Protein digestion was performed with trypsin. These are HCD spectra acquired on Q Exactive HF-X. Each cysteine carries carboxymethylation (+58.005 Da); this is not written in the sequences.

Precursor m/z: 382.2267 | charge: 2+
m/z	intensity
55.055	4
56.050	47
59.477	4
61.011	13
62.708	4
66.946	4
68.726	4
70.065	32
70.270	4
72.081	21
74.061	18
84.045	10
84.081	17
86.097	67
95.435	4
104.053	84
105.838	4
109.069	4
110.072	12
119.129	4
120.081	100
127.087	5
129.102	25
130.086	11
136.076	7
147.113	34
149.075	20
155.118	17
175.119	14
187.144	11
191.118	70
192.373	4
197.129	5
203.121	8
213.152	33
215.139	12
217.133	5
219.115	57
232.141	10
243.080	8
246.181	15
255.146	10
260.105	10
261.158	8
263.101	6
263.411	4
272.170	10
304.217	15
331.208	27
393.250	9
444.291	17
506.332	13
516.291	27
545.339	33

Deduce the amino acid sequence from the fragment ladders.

A neutral mass of 762.439 Da follows from the precursor at m/z 382.2267 with charge 2+.

Reading the y ions from the C-terminus, with water plus a proton (19.018) as the start:
y1 175.119: +156.101 = R
y2 232.141: +57.022 = G
y3 331.208: +99.067 = V
y4 444.291: +113.083 = L/I
y5 545.339: +101.048 = T
From the end of the y ladder to the whole peptide (MH+): 218.11 = a gap that could be A + F

The steps fix [gap 218.11]TLVGR, where a mass stands for residues that they leave open. Read L as L or I.

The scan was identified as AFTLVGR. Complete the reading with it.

Gap 218.11 -> AF (218.106)
Its calculated mass is 762.439 Da, and the precursor gives 762.439.

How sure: almost certain
Fragment matches:
120.081,immonium F
191.118,a2
86.097,immonium L/I
219.115,b2
545.339,y5
331.208,y3
72.081,immonium V
74.061,immonium T
444.291,y4
175.119,y1
215.139,int. TL
187.144,int. TL-CO
232.141,y2
197.129,int. TL-H2O